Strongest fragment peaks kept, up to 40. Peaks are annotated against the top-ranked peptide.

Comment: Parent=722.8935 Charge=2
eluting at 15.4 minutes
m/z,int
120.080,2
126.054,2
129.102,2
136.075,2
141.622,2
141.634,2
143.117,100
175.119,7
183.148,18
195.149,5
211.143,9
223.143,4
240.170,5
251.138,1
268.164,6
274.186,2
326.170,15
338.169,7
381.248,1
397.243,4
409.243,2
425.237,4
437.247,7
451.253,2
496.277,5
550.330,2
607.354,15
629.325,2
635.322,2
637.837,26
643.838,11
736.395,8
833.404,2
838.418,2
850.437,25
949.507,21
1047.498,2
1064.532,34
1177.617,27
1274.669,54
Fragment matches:
  136.08 immonium Y
  143.12 a1
  175.12 y1
  183.15 internal PL-CO
  211.14 internal PL
  240.17 a2
  268.16 b2
  274.19 y2
  326.17 internal PLD
  381.25 b3
  425.24 internal PLDV
  437.25 y3
  496.28 b4
  550.33 y4
  607.35 y5
  629.33 y11-NH3^2
  637.84 y11^2
  736.40 y6
  833.40 y7-NH3
  838.42 b7
  850.44 y7
  949.51 y8
  1047.50 y9-NH3
  1064.53 y9
  1177.62 y10
  1274.67 y11
Peptide: (cam)-IPLDVNEGIYVR, probability 0.85
PTMs: carbamidomethylation on the N-terminus; Precursor error: +0.2 ppm; Share of listed intensity explained: 89%; Cleavages seen: 11 of 11; Protein: Major vault protein beta (mvpB, P54659); Residues: 389-400; Residues whose order the peaks leave open: none

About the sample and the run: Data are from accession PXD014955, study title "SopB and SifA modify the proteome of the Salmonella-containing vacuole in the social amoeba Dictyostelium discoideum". The study covers Dictyostelium discoideum and Salmonella enterica subsp. enterica serovar Typhimurium str. 14028S. The sample: fraction: gel slice 4. The digestion used trypsin. Fragmentation: HCD; instrument: Q Exactive.